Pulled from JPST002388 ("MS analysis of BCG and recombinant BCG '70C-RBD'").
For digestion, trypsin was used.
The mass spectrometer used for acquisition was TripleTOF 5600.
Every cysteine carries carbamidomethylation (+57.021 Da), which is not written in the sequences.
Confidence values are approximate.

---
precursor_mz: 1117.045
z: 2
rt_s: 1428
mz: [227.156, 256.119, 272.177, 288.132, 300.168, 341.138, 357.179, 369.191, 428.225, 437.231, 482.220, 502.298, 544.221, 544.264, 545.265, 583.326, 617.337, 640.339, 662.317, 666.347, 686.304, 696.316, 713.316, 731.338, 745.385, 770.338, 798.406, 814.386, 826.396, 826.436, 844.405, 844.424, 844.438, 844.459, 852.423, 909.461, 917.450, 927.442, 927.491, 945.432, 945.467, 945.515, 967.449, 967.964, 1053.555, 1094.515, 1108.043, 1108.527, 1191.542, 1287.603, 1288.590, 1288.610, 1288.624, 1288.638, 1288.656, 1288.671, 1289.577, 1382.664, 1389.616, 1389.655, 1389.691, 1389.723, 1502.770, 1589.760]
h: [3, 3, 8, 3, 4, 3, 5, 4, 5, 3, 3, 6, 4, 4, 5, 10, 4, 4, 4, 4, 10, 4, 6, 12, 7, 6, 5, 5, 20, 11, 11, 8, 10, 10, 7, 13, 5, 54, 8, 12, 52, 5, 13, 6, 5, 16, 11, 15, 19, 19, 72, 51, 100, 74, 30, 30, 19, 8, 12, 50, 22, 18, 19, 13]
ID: WLQDTSITPPGGESFDDVLR
Est. probability: 0.98
Theoretical neutral mass: 2232.0699 Da
Matched intensity: 40%
Backbone bonds with an ion: 11 of 19
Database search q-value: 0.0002
Measured neutral mass: 2232.075 Da
Assignments: 502.298 is y4; 617.337 is y5; 1094.515 is y10; 1191.542 is y11; 1288.610 is y12; 1389.655 is y13; 1502.770 is y14; 1589.760 is y15; 967.449 is y18^2; 300.168 is b2; 428.225 is b3; 731.338 is b6; 844.424 is b7; 945.467 is b8; 1382.664 is b13; 713.316 is b6-18; 826.396 is b7-18; 927.442 is b8-18; 272.177 is a2; 1108.043 is prec-18^2; 1108.527 is prec-17^2; 357.179 is internal LQD